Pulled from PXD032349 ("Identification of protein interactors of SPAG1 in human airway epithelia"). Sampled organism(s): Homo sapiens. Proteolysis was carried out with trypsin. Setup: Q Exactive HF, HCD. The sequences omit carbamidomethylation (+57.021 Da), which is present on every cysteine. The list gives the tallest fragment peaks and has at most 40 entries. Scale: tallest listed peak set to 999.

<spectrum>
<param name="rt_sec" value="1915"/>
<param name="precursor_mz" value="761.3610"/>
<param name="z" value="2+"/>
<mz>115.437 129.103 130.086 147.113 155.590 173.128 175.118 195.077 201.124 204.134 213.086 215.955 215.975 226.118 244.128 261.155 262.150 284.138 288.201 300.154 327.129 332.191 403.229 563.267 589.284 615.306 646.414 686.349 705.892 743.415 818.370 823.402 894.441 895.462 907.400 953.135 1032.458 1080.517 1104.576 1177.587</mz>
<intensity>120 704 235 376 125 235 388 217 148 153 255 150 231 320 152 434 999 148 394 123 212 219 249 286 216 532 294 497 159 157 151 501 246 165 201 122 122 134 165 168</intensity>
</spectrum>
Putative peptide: ETNPWAHAPDAANK [confident]
Theoretical neutral mass: 1520.7008 Da | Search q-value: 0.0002 | Protein match: Protein numb homolog (NUMB, P49757) | Location: 393-406 | Organism: Homo sapiens | Observed mass: 1520.707 Da | Order not fixed by the main ion series: E1-N3, P9-D10
Ions assigned: 129.103 is y_1-H2O, 130.086 is y_1-NH3, 147.113 is y_1, 213.086 is b_2-H2O, 244.128 is y_2-NH3, 261.155 is y_2, 284.138 is int(PW), 327.129 is b_3-H2O, 332.191 is y_3, 403.229 is y_4, 563.267 is int(PWAHA), 589.284 is y_11²⁺, 615.306 is y_6, 686.349 is y_7, 823.402 is y_8, 894.441 is y_9, 907.400 is b_8, 1080.517 is y_10